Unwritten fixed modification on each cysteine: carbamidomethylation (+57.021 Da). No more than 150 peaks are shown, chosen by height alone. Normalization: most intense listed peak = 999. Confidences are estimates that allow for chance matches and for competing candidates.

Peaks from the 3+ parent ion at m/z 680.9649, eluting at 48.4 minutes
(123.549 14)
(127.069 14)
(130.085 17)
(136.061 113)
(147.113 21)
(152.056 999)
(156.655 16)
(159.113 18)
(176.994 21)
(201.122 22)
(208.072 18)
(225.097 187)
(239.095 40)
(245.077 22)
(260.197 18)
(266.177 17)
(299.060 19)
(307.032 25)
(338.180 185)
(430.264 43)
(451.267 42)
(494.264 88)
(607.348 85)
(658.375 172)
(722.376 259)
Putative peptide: SHILEDDENS(ph)VDISM(ox)LK [0.99]
Calculated monoisotopic mass: 2039.8759 Da
Precursor mass error: -1.5 ppm
Share of listed intensity explained: 45%
Bonds covered: 8 of 16
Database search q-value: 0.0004
Protein match: WD repeat and HMG-box DNA-binding protein 1 (WDHD1, O75717)
Residues: 374-390
Taxon: Homo sapiens
Fragment annotation: 147.113: y1, 260.197: y2, 494.264: y4, 607.348: y5, 722.376: y6, 225.097: b2, 338.180: b3, 451.267: b4, 130.085: y1-NH3, 430.264: y4-CH4SO, 658.375: y6-CH4SO

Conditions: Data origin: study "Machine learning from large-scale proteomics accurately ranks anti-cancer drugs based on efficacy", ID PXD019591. Sample species: Homo sapiens. Sample details: material: cancer cell line. Digestion enzyme: trypsin. For these measurements the instrument was Q Exactive Plus.